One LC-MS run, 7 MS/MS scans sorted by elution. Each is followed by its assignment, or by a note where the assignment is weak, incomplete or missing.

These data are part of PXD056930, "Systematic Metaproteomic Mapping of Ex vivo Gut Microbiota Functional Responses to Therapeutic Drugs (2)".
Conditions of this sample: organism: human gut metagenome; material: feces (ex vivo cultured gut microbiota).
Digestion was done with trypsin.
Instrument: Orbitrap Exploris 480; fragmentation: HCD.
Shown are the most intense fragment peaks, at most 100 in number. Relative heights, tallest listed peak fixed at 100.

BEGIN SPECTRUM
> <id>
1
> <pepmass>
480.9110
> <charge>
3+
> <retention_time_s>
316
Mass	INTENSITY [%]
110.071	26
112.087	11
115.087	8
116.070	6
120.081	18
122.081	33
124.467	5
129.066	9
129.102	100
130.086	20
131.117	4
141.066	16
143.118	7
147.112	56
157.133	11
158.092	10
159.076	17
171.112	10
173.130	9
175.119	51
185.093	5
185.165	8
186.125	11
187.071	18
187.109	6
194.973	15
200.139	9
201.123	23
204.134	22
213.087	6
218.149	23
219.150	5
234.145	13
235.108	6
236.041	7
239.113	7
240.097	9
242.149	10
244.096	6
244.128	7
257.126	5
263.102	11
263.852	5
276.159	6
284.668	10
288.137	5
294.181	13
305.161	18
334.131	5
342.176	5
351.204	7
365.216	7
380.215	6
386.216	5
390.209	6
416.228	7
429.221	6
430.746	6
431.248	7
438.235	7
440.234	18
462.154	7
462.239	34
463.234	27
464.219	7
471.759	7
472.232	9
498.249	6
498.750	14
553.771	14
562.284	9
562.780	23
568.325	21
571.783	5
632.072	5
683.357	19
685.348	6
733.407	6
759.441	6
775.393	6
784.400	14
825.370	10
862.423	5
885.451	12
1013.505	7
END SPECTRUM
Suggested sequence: ADIQQTTN[Deamidated]KQHR [near certain]
Labelled peaks: {"imm H": 110.07, "imm R-NH3": 112.09, "y1-NH3": 158.09, "a2": 159.08, "y1": 175.12, "b2": 187.07, "y4-NH3++": 276.16, "y4++": 284.67, "y5++": 342.18, "y3": 440.23, "y8-H2O++": 498.25, "y8-NH3++": 498.75, "y9-H2O++": 562.28, "y9-NH3++": 562.78, "y4": 568.33, "y5": 683.36, "y11++": 685.35, "y6": 784.40, "y7": 885.45, "y8": 1013.51}

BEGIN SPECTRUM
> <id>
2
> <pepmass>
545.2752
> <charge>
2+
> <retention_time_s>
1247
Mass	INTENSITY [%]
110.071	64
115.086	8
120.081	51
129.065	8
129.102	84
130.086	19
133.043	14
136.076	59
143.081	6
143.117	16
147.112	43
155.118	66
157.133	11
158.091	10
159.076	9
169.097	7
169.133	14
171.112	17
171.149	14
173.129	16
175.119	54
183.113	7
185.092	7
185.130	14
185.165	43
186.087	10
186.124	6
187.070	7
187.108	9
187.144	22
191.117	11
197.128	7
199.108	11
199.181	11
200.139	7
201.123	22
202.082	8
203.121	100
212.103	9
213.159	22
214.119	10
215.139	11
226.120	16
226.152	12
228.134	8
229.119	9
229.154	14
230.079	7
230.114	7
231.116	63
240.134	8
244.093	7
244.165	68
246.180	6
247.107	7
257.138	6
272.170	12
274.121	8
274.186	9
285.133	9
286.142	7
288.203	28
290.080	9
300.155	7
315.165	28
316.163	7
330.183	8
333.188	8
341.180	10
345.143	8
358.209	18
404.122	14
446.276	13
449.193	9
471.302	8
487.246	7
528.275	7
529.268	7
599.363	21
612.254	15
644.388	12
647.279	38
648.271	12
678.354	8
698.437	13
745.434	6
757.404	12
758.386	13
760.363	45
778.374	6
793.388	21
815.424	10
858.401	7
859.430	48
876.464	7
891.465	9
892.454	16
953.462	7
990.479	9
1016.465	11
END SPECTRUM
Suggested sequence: VMVIC[Carbamidomethyl]Q[Deamidated]NPK [very likely] / VMVIC[Carbamidomethyl]QN[Deamidated]PK [long shot]
Positional isomers that this scan does not fully resolve.
Labelled peaks (top candidate): {"y1-H2O": 129.10, "y1-NH3": 130.09, "imm C(cam)": 133.04, "y1": 147.11, "a2": 203.12, "b2": 231.12, "y2": 244.17, "b3": 330.18, "y3-NH3": 341.18, "y3": 358.21, "internal C[Carbamidomethyl]Q[Deamidated]N": 404.12, "y4": 487.25, "y5": 647.28, "y6": 760.36, "y7": 859.43, "y8": 990.48}

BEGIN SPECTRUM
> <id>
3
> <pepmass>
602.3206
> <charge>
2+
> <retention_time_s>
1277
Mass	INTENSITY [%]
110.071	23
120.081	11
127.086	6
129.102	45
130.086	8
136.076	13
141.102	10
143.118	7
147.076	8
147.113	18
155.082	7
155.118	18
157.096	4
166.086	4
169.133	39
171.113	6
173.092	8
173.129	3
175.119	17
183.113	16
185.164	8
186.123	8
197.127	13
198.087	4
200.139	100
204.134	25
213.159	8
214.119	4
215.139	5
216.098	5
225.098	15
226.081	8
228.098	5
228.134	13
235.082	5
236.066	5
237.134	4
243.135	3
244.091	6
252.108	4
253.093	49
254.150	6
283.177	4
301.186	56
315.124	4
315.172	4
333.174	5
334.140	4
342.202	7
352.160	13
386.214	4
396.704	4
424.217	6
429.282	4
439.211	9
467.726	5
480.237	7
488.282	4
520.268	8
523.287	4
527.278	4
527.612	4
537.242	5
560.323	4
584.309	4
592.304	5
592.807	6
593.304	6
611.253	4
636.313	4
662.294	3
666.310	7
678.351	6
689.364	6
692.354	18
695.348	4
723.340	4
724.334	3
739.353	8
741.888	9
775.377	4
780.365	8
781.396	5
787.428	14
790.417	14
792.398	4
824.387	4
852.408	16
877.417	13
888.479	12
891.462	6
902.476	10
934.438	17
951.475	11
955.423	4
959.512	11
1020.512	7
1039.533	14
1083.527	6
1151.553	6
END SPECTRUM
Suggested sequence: QNATGEIEIAR at M+2 [toss-up]
Labelled peaks: {"y1": 175.12, "b2-H2O": 225.10, "b2-NH3": 226.08, "y5++": 301.19, "y4": 488.28, "p-H2O++": 592.30, "p-H2O++ iso1": 592.81, "p-H2O++ iso2": 593.30, "y7": 787.43, "y8": 888.48, "y9": 959.51}

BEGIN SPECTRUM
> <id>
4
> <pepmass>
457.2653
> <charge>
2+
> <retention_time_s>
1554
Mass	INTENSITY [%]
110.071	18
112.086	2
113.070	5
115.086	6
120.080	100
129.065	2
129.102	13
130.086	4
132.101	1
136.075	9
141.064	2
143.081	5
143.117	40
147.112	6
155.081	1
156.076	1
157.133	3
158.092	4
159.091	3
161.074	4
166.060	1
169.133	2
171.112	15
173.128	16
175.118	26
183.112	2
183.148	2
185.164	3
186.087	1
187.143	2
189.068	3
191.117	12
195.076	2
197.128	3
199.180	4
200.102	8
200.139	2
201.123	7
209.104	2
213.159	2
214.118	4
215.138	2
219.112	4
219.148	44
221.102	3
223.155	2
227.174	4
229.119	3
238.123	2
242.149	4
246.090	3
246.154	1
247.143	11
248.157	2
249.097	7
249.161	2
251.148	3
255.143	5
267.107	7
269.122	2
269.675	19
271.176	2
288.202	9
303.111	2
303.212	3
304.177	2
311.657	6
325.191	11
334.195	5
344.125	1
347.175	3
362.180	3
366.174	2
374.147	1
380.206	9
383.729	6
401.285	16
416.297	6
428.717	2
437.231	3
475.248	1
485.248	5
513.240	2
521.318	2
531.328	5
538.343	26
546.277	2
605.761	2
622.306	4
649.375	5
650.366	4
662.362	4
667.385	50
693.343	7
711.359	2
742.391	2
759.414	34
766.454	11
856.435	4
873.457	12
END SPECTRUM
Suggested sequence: FVEHIIR [near certain]
Labelled peaks: {"imm H": 110.07, "imm R-NH3": 112.09, "imm F": 120.08, "y1-NH3": 158.09, "y1": 175.12, "internal II-CO": 199.18, "internal VE-CO": 201.12, "a2": 219.15, "internal HI-CO": 223.16, "internal II": 227.17, "internal VE": 229.12, "b2": 247.14, "internal EH-H2O": 249.10, "internal HI": 251.15, "internal EH": 267.11, "y4++": 269.68, "y2-NH3": 271.18, "y2": 288.20, "y5-H2O++": 325.19, "y5++": 334.20, "internal VEH": 366.17, "y6++": 383.73, "y3": 401.29, "a4": 485.25, "b4": 513.24, "y4-NH3": 521.32, "y4": 538.34, "y5-H2O": 649.38, "y5": 667.39, "y6": 766.45}

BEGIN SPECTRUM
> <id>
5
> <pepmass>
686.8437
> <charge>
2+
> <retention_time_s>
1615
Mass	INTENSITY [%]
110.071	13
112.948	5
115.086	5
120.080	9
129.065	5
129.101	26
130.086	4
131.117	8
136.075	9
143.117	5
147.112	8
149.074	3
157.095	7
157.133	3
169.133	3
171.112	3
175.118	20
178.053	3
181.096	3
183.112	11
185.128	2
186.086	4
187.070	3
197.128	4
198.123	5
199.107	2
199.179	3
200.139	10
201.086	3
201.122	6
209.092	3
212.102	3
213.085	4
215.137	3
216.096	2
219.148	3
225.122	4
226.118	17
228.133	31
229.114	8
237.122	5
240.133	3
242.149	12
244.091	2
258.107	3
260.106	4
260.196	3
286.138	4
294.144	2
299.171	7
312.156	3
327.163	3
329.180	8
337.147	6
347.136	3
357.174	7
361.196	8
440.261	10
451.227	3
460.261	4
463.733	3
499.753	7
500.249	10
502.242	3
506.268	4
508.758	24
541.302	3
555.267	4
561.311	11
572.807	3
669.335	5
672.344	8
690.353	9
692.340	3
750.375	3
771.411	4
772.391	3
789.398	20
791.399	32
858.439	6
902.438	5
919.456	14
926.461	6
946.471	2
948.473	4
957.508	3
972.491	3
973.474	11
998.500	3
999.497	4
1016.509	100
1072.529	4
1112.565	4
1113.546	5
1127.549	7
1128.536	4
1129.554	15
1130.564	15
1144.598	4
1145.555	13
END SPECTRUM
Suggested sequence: MQSVHPWPYAR at M+1 [likely]
Labelled peaks: {"imm H": 110.07, "imm Y": 136.08, "y1": 175.12, "b2": 260.11, "b3": 347.14, "y7++": 463.73, "y4": 506.27, "y5": 692.34, "y6": 789.40, "y7": 926.46, "y9": 1112.57}

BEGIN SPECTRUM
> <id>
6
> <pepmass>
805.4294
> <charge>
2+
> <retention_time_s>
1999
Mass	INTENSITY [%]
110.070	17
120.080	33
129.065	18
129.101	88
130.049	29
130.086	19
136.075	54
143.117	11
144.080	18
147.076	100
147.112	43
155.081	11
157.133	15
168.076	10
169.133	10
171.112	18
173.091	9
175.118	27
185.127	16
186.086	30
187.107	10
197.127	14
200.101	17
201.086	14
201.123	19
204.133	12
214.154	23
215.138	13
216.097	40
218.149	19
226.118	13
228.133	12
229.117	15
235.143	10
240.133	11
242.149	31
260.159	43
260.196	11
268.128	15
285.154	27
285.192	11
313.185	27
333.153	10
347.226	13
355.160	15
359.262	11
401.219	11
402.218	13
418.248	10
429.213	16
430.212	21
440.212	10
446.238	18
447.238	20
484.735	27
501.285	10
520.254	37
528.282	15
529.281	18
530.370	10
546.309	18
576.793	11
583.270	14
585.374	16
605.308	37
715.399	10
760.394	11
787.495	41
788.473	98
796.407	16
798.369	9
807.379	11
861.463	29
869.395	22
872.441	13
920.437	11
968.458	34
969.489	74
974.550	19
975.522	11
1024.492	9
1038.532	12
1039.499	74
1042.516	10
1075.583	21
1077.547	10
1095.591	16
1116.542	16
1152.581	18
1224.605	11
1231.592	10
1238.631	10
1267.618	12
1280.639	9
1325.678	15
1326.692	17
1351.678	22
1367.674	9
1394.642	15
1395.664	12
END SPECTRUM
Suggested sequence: QGVSYTLTADNITVK [near certain]
Labelled peaks: {"y1-H2O": 129.10, "y1-NH3": 130.09, "imm Y": 136.08, "y1": 147.11, "b2-H2O": 168.08, "b2": 186.09, "b3-NH3": 268.13, "b3": 285.15, "y3": 347.23, "b4-NH3": 355.16, "y8": 861.46, "y9": 974.55, "y10": 1075.58, "y12": 1325.68, "y12 iso1": 1326.69}

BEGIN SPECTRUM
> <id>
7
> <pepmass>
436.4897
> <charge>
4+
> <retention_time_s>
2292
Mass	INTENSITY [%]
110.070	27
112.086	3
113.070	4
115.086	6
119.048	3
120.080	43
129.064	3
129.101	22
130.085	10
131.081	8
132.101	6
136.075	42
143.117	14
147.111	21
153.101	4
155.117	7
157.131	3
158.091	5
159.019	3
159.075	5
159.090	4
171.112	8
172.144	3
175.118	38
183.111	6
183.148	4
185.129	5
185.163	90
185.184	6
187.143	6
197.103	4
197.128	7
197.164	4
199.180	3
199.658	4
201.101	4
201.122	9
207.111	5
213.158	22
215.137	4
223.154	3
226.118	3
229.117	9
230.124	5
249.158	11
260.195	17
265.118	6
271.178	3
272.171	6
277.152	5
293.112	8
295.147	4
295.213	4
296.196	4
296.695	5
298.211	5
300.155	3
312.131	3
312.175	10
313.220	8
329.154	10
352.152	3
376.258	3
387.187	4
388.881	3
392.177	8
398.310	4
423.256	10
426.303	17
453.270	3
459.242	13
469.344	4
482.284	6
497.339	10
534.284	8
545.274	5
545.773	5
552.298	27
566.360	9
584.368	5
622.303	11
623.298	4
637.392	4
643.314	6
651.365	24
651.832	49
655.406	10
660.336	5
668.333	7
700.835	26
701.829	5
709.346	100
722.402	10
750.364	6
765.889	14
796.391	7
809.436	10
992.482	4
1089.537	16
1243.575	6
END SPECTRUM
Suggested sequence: IVIN[Deamidated]GRPLEQYFHR [very likely]
Labelled peaks: {"imm H": 110.07, "imm R-NH3": 112.09, "imm F": 120.08, "imm Y": 136.08, "y1-NH3": 158.09, "y1": 175.12, "a2": 185.16, "internal IN[Deamidated]-CO": 201.12, "b2": 213.16, "internal IN[Deamidated]": 229.12, "y3++": 230.12, "y2-NH3": 295.15, "y2": 312.18, "internal N[Deamidated]GR": 329.15, "b4-H2O": 423.26, "y3": 459.24, "y8++": 545.27, "y8++ iso1": 545.77, "y4": 622.30, "y10-NH3++": 643.31, "y10++": 651.83, "y11-NH3++": 700.84, "y11++": 709.35, "y5": 750.36, "y12++": 765.89, "y7": 992.48, "y8": 1089.54}